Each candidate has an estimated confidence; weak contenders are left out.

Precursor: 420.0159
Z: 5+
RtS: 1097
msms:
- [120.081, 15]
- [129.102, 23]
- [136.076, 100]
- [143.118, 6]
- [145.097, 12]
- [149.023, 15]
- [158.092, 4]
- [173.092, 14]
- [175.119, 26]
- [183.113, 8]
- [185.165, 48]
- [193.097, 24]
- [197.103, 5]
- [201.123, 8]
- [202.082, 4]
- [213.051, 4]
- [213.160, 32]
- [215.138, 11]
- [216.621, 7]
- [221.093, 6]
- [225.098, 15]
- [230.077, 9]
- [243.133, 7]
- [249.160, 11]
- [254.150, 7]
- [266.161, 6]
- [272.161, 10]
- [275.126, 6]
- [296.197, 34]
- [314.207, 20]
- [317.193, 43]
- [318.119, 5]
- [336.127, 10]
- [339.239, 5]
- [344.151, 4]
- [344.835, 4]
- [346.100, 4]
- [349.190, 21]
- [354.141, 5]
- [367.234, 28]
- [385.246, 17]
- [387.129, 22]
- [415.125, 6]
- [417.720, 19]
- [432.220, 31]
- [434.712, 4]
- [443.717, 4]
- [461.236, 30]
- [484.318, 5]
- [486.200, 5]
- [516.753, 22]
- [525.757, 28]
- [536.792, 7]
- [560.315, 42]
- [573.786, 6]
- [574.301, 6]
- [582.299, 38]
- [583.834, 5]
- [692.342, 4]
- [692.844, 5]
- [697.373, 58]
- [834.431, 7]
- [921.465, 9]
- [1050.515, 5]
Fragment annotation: 136.076 imm. Y | 697.373 y6 | 185.165 a2 | 317.193 y3 | 560.315 y5 | 582.299 y10^2+ | 296.197 b3-H2O | 213.160 b2 | 432.220 y4 | 461.236 y8^2+ | 367.234 b4-H2O | 525.757 y9^2+ | 175.119 y1 | 193.097 int. GY-CO | 516.753 y9-H2O^2+ | 349.190 y6^2+ | 314.207 b3 | 417.720 y7^2+ | 385.246 b4 | 225.098 int. SH | 173.092 int. TA | 145.097 int. TA-CO | 215.138 int. LE-CO | 272.161 int. VTA | 336.127 int. ESH-H2O | 921.465 y8 | 230.077 int. ND | 201.123 int. VT | 183.113 int. VT-H2O | 243.133 int. LE | 834.431 y7 | 254.150 int. VTA-H2O | 573.786 y10-NH3^2+ | 221.093 int. GY | 275.126 int. HH | 266.161 int. HK | 354.141 int. ESH | 484.318 b5 | 197.103 int. SH-CO | 692.844 y12^2+ isotope | 1050.515 y9 | 202.082 int. ND-CO | 158.092 y1-NH3 | 692.342 y12^2+
Ranking:
- LVTAVNDGYLESHHKDAAR: 0.99
Modifications: none
Molecular formula: C90H142N28O30
Monoisotopic mass: 2095.0447 Da
Matched intensity: 84%
Bond coverage: 14 of 18
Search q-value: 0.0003
From protein: 60S ribosomal protein L8 (AA0117_g6787, A0A177D7N9)
Location: 218-236
Observed mass: 2095.043 Da
Stretches of unproven order: L1-V2, N6-D7, G8-Y9

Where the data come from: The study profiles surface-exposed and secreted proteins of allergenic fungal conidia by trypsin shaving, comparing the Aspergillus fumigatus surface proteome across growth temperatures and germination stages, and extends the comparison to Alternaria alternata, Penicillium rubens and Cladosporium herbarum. Sample details: organism: Alternaria alternata; material: resting conidia. Peptides were produced with trypsin as the protease. The measurements were made on Q Exactive.